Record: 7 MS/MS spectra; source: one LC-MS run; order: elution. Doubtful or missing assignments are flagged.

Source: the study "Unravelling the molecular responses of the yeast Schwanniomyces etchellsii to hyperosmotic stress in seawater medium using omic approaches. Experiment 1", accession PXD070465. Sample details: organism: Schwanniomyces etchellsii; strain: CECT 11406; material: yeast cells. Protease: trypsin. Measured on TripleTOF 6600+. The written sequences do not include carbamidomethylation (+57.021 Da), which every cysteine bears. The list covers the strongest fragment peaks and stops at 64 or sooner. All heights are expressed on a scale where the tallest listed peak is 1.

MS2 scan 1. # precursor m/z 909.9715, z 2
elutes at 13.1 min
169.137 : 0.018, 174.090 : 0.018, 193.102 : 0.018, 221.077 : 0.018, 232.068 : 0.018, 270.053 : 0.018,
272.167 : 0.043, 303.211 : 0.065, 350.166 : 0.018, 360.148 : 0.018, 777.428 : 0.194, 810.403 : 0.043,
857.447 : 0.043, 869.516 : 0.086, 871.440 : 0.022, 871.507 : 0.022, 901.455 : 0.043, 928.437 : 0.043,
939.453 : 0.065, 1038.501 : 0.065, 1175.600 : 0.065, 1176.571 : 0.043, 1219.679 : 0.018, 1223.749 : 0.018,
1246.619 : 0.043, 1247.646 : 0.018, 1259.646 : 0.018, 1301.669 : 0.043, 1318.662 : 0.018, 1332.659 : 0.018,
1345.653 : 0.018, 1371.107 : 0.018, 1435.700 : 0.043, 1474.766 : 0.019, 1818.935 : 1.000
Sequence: GITISTAHVEYQTDKR
Probability correct: 85%
Peak annotations: {"303.211": "y2", "810.403": "y6", "901.455": "precursor-NH3²⁺", "939.453": "y7", "1038.501": "y8", "1175.600": "y9", "1246.619": "y10", "1818.935": "precursor"}

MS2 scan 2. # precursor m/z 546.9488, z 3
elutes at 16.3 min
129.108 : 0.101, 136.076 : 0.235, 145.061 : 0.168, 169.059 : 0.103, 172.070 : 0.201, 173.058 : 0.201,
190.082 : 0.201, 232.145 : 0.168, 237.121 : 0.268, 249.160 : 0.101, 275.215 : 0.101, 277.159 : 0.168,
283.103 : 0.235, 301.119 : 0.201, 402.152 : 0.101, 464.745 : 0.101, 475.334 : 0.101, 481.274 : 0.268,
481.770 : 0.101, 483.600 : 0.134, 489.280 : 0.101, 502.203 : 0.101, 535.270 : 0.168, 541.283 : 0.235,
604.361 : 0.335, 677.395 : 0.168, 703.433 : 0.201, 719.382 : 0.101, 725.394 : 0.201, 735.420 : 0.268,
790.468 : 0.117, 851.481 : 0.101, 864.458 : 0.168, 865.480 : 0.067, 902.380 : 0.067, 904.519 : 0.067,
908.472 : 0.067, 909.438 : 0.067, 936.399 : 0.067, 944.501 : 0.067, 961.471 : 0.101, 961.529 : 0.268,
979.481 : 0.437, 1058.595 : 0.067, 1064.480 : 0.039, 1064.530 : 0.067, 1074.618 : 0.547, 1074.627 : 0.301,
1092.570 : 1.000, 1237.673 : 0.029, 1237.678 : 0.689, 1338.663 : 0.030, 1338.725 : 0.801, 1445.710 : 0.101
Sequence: DGQTYIGNSVESLKK
Probability correct: 99%
Peak annotations: {"136.076": "Y immonium", "145.061": "a2", "173.058": "b2", "283.103": "b3-H2O", "301.119": "b3", "481.274": "y9²⁺", "541.283": "precursor-NH3³⁺", "604.361": "y5", "703.433": "y6", "725.394": "y13-NH3²⁺", "790.468": "y7", "904.519": "y8", "936.399": "b9", "944.501": "y9-NH3", "961.529": "y9", "1074.618": "y10", "1237.678": "y11", "1338.725": "y12"}

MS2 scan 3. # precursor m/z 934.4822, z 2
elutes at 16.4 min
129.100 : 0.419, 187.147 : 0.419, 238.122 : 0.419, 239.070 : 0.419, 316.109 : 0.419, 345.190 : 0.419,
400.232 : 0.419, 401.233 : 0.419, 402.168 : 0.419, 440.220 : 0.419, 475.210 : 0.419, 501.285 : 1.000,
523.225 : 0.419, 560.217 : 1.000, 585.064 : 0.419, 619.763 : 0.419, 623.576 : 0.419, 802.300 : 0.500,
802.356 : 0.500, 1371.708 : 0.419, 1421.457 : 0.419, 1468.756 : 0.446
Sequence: SVYFSPTDKSAIATPQR
Probability correct: 60%
Peak annotations: {"400.232": "y3", "501.285": "y4", "1371.708": "y13", "1468.756": "b14"}

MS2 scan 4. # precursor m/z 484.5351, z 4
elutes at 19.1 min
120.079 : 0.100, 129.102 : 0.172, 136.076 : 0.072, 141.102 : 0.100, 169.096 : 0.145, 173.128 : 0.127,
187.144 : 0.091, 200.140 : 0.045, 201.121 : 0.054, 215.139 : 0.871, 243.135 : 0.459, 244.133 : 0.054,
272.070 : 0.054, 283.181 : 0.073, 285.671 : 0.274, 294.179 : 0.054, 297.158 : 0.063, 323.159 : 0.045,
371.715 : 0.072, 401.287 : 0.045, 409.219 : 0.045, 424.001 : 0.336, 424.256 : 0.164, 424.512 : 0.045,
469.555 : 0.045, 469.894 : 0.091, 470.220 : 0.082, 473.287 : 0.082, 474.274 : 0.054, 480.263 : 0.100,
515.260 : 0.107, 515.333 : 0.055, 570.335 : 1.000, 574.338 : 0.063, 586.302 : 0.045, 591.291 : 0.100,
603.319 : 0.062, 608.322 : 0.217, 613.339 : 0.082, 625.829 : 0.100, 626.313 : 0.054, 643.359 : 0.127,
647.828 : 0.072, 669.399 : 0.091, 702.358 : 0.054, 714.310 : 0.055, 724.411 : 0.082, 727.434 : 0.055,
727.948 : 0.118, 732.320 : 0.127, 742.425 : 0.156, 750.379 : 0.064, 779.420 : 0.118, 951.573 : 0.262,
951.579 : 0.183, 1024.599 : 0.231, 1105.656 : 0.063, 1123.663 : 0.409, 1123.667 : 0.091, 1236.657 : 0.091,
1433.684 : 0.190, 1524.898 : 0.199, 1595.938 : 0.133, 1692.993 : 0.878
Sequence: LEPAAGAFKVPGKVPGGALR
Probability correct: 90%
Peak annotations: {"120.079": "F immonium", "141.102": "int. PA-CO", "169.096": "int. PA", "215.139": "a2", "243.135": "b2", "285.671": "y6²⁺", "297.158": "int. PAAG", "424.001": "y18⁴⁺", "473.287": "y5", "515.260": "int. PAAGAF", "570.335": "y6", "669.399": "y7", "727.434": "y15²⁺", "951.573": "y10", "1524.898": "y16", "1595.938": "y17", "1692.993": "y18"}

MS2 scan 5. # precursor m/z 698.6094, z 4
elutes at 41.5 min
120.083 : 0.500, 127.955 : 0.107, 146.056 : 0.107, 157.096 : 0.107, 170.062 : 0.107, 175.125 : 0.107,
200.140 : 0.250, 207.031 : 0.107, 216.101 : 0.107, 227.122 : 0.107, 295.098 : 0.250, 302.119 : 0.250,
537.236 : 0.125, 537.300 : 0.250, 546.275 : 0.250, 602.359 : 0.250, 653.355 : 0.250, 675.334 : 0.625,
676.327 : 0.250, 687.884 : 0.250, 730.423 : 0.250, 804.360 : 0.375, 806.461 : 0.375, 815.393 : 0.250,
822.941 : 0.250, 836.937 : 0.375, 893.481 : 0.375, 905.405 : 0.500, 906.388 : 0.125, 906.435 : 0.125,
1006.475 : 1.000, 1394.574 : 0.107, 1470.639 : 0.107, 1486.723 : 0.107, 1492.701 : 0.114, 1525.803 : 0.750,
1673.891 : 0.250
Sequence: KATELLELYHAAANFITTEEELER
Probability correct: 90%
Peak annotations: {"120.083": "F immonium", "200.140": "b2", "675.334": "y5", "804.360": "y6", "836.937": "b15²⁺", "893.481": "b16²⁺", "905.405": "y7", "1006.475": "y8", "1525.803": "b14"}

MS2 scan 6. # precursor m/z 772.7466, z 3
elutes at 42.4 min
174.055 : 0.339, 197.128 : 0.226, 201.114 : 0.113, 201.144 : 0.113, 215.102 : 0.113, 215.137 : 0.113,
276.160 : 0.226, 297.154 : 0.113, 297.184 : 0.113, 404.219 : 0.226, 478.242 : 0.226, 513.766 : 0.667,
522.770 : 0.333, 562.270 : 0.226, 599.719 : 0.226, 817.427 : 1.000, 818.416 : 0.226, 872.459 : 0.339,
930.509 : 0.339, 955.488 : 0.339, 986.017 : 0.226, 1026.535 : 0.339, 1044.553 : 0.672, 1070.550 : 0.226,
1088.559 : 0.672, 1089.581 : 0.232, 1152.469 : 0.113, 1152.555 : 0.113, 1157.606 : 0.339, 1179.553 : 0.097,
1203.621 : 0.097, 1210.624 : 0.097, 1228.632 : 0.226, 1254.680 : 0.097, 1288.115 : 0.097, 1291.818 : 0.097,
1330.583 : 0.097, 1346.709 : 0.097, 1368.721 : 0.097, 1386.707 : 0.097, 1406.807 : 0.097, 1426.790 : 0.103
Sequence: (+42.01)-MDKQTLLAALTGTLASDQQIR
Probability correct: 65%
Peak annotations: {"174.055": "b1", "817.427": "y7", "872.459": "b7", "930.509": "y8", "1070.550": "y10-H2O", "1088.559": "y10", "1368.721": "b13-H2O", "1386.707": "b13", "1426.790": "y14-H2O"}

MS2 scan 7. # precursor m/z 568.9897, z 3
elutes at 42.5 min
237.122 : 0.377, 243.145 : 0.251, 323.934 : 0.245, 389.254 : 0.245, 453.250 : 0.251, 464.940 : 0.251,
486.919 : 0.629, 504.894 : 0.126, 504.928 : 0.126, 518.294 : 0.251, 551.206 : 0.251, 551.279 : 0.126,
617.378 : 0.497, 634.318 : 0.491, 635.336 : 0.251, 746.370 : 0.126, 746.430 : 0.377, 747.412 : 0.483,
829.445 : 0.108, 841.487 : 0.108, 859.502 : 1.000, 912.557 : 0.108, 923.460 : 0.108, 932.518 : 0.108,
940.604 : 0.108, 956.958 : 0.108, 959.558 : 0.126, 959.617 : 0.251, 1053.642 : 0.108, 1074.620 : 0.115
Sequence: TYIQQIVLEVETLR
Probability correct: 90%
Peak annotations: {"237.122": "a2", "389.254": "y3", "518.294": "y4", "617.378": "y5", "634.318": "b5", "747.412": "b6", "829.445": "b7-NH3", "841.487": "y7-H2O", "859.502": "y7", "959.558": "b8", "1053.642": "y9-H2O"}